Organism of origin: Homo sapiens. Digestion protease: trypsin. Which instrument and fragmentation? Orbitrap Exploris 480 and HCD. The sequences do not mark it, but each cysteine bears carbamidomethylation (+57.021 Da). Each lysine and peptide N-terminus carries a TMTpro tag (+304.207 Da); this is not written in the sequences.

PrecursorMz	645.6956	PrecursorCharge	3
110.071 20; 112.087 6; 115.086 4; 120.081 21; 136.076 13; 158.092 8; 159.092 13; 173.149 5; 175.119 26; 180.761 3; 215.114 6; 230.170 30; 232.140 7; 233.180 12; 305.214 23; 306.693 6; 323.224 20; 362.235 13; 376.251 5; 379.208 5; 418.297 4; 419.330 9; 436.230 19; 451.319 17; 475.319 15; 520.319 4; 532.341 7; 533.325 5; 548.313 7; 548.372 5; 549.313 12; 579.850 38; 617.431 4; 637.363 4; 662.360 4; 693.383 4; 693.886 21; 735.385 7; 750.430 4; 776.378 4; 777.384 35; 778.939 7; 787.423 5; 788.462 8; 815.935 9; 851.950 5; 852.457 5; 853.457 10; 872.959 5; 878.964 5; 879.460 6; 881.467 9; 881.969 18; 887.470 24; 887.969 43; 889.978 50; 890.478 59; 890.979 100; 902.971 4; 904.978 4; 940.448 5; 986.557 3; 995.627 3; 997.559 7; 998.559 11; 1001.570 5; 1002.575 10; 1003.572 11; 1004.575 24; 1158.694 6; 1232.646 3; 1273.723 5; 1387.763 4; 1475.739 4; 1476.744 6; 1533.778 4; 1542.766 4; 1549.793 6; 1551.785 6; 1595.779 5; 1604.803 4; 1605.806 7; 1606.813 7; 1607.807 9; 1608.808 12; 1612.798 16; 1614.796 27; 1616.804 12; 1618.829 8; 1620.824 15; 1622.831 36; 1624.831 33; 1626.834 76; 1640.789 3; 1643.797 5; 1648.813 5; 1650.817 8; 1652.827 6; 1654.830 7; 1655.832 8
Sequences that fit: unidentified
Observed mass: 1934.065 Da